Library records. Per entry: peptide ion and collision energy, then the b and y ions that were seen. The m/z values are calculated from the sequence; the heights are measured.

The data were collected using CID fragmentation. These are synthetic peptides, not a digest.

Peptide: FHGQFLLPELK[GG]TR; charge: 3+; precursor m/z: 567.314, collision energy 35
276.167 2 y2
285.135 2 b2
365.687 4 b6++
422.229 10 b7++
429.246 100 y6++
470.756 1 b8++
485.788 8 y7++
518.305 8 y3
535.277 2 b9++
591.819 1 b10++
617.283 1 b5
631.389 6 y4
708.404 5 y11++
712.888 7 b11++
730.367 13 b6
760.431 3 y5
843.451 31 b7
857.484 29 y6
970.568 1 y7

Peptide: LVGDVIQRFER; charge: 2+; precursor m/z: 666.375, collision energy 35
213.160 3 b2
304.162 1 y2
385.208 4 b4
424.741 3 y6++
451.230 6 y3
474.275 100 y7++
484.277 4 b5
514.798 1 b9++
531.788 6 y8++
560.299 9 y9++
579.319 2 b10++
597.361 2 b6
607.331 2 y4
609.833 5 y10++
735.390 2 y5
848.474 2 y6
881.520 5 b8
947.542 1 y7
1028.589 4 b9
1119.591 1 y9
1157.631 29 b10

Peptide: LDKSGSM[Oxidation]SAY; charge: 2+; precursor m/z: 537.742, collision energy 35
182.081 40 y1
229.118 15 b2
253.118 6 y2
340.150 7 y3
357.213 15 b3
368.171 2 b7++
411.687 9 b8++
423.687 1 y8++
444.245 4 b4
447.205 57 b9++
487.186 4 y4
501.267 10 b5
574.218 4 y5
588.299 3 b6
631.239 4 y6
718.271 39 y7
735.334 14 b7
822.366 12 b8
846.366 40 y8
893.403 100 b9

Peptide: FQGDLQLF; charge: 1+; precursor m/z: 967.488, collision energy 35
407.229 1 y3
448.183 7 b4
520.313 4 y4
561.267 13 b5
689.325 32 b6
692.361 7 y6
802.409 100 b7
820.420 3 y7

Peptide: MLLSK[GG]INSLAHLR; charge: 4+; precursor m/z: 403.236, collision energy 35
245.132 10 b2
248.653 1 y4++
288.203 1 y2
305.195 1 y5++
344.197 2 b5++
348.711 4 y6++
358.216 3 b3
389.232 14 y9+++
418.242 16 y10+++
425.262 3 y3
445.248 1 b4
455.937 100 y11+++
462.275 10 y8++
493.632 42 y12+++
496.299 5 y4
583.344 2 y9++
609.383 2 y5
626.860 8 y10++

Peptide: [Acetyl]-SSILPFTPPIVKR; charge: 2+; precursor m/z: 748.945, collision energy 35
330.166 22 b3
355.240 1 y6++
402.282 1 y3
405.763 1 y7++
443.250 9 b4
527.824 34 y9++
584.366 12 y10++
612.419 2 y5
684.424 2 y12++
709.472 30 y6
788.419 1 b7
810.520 10 y7
957.588 5 y8
1054.641 100 y9
1167.725 6 y10

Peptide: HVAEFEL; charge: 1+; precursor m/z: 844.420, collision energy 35
237.135 3 b2
308.172 5 b3
408.213 6 y3
437.214 24 b4
584.283 50 b5
608.293 9 y5
707.361 3 y6
713.325 100 b6